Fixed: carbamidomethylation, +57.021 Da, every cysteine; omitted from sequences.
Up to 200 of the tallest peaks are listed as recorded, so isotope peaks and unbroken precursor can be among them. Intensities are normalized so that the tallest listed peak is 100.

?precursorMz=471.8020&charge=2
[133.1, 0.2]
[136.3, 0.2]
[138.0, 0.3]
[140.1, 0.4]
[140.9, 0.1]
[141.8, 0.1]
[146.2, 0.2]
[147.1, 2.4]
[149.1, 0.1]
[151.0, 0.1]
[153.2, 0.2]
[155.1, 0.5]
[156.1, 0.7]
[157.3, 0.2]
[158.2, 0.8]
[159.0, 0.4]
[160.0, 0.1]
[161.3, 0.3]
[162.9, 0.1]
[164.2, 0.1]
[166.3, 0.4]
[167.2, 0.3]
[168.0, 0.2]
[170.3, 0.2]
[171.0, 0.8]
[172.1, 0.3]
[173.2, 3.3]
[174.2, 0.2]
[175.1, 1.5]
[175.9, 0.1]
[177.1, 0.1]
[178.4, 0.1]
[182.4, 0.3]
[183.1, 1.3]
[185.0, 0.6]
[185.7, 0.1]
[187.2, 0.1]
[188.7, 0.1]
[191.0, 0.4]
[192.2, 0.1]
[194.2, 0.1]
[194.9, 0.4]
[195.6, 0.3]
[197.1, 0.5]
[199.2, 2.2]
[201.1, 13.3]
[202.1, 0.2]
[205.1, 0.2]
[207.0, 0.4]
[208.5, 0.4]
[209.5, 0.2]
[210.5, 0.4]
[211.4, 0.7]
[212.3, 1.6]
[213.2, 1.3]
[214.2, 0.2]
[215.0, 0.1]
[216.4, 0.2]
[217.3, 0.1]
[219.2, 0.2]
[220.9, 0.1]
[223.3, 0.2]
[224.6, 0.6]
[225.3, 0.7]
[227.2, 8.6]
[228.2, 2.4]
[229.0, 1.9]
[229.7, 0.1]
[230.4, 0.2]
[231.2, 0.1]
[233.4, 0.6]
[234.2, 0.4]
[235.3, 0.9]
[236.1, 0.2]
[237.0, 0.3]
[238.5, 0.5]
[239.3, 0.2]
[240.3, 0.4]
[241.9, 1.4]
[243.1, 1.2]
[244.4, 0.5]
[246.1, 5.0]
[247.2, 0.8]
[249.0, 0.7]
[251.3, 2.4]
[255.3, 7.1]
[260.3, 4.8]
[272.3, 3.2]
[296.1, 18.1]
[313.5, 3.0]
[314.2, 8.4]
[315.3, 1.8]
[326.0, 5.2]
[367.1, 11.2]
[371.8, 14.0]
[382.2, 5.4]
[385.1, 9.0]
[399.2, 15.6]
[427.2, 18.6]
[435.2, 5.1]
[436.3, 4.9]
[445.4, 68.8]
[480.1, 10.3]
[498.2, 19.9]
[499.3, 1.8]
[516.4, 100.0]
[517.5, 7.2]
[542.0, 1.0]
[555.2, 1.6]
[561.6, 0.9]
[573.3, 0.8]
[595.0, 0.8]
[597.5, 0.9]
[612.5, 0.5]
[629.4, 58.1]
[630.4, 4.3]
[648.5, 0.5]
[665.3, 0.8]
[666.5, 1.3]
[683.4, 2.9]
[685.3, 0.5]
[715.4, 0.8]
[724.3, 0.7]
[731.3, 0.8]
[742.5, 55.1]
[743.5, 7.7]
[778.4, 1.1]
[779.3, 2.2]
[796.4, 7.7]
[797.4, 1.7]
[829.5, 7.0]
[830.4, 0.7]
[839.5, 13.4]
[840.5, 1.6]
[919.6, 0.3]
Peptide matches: {"LSLLAGQIK": "very high, 99%"}
Modified residues: none
Precursor error: -1.6 ppm
Backbone bonds with an ion: 7 of 8
Protein: Uncharacterized membrane protein YobI (yobI, O34784)
Location: 1127-1135
Stretches of unproven order: G6-Q7
Peak annotations:
- 516.4: y5+
- 445.4: y4+
- 629.4: y6+
- 742.5: y7+
- 498.2: b5+
- 427.2: b4+
- 296.1: b3-H2O+
- 399.2: a4+
- 371.8: y7++
- 201.1: b2+
- 480.1: b5-H2O+
- 314.2: b3+
- 743.5: y7+ isotope
- 796.4: b8+
- 517.5: y5+ isotope
- 829.5: y8+
- 260.3: y2+
- 630.4: y6+ isotope
- 173.2: a2+
- 683.4: b7+
- 147.1: y1+
- 779.3: b8-NH3+
- 499.3: b5+ isotope
- 797.4: b8+ isotope
- 830.4: y8+ isotope

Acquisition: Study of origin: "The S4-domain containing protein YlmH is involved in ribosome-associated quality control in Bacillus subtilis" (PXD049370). The sample under study is from Bacillus subtilis subsp. subtilis str. 168. Sample details: strain: 168; material: cells; medium: LB; extract: anti-FLAG affinity pull-down, in-gel tryptic digest. Digested with trypsin. Tandem mass spectra were obtained on Q Exactive Plus. Low-resolution MS/MS; allow 0.5 m/z on fragment masses.